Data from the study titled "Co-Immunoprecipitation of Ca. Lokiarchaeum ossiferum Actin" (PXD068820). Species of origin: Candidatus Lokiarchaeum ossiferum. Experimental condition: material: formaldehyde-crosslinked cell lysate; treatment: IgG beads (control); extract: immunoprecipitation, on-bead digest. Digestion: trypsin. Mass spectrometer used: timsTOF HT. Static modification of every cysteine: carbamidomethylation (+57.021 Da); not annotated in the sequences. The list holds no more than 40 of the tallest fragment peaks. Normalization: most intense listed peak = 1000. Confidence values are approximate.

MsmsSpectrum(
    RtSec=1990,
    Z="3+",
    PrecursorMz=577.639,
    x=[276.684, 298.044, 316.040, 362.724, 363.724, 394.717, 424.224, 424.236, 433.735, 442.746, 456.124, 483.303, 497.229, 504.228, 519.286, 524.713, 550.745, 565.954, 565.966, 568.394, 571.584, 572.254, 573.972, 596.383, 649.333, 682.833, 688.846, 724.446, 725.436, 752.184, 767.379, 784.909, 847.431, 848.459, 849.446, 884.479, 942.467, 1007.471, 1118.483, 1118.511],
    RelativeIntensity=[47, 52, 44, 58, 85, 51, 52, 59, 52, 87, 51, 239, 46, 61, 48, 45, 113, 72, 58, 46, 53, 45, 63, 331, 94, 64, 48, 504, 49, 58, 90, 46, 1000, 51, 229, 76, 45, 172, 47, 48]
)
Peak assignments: 362.724: b6++; 424.224: y7++; 433.735: b7-H2O++; 442.746: b7++; 483.303: b4; 504.228: y8++; 568.394: a5; 596.383: b5; 649.333: y5; 724.446: b6; 847.431: y7; 884.479: b7; 1007.471: y8; 1118.511: y9-NH3
Peptide matches:
#1 RLVNIQCPTCQTIK [high, 90%]
PTMs: only the fixed ones
Cleavages seen: 5 of 13
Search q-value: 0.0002
Species: Candidatus Lokiarchaeum
Precursor neutral mass: 1729.895 Da